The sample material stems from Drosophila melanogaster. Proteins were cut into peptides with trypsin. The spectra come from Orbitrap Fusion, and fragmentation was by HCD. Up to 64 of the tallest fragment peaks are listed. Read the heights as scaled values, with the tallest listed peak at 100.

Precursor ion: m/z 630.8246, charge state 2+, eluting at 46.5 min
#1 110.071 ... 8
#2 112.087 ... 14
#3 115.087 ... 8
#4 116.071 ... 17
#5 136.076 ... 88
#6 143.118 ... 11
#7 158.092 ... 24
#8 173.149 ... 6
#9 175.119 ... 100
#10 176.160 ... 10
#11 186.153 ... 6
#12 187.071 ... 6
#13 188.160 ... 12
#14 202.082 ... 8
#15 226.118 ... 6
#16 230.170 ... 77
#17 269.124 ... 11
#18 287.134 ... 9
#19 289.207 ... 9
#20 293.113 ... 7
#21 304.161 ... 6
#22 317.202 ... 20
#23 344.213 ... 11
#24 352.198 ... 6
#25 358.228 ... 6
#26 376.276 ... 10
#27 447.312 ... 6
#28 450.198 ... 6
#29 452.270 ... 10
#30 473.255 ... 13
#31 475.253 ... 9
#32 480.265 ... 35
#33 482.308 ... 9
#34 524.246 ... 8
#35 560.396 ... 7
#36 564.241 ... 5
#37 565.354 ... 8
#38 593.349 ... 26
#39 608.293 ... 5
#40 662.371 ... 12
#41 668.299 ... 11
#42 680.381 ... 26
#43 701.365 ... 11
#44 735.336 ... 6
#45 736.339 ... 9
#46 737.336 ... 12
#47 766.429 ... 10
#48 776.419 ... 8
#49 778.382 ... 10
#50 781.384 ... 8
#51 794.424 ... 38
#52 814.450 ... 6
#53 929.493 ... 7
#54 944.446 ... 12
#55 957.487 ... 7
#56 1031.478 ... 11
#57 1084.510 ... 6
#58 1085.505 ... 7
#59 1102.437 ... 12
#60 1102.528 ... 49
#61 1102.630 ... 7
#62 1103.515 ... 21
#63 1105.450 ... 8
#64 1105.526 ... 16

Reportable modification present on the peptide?
Yes: a TMT 6/10/11-plex tag on the N-terminus.

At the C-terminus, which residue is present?
R = arginine.

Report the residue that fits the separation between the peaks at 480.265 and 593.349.
They sit 113.084 apart, and that matches leucine or isoleucine (L/I) (residue mass 113.084).

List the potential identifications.
- (tmt)-SYISNYER, very high

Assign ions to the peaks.
175.12 y(1) +R | 304.16 y(2) +E | 668.30 y(5) +SNY | 781.38 y(6) +I | 944.45 y(7) +Y | 317.20 b(1) +(tmt)-S | 480.27 b(2) +Y | 593.35 b(3) +I | 680.38 b(4) +S | 794.42 b(5) +N | 957.49 b(6) +Y | 158.09 y(1)-NH3 | 287.13 y(2)-NH3 | 450.20 y(3)-NH3 | 564.24 y(4)-NH3 | 662.37 b(4)-H2O | 776.42 b(5)-H2O | 289.21 a(1) | 452.27 a(2) | 565.35 a(3) | 766.43 a(5) | 929.49 a(6) | 202.08 int(SN) | 293.11 int(YE) | 112.09 imm R-NH3 | 136.08 imm Y | 230.17 whole tag

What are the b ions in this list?
b1, b2, b3, b4, b5 and b6.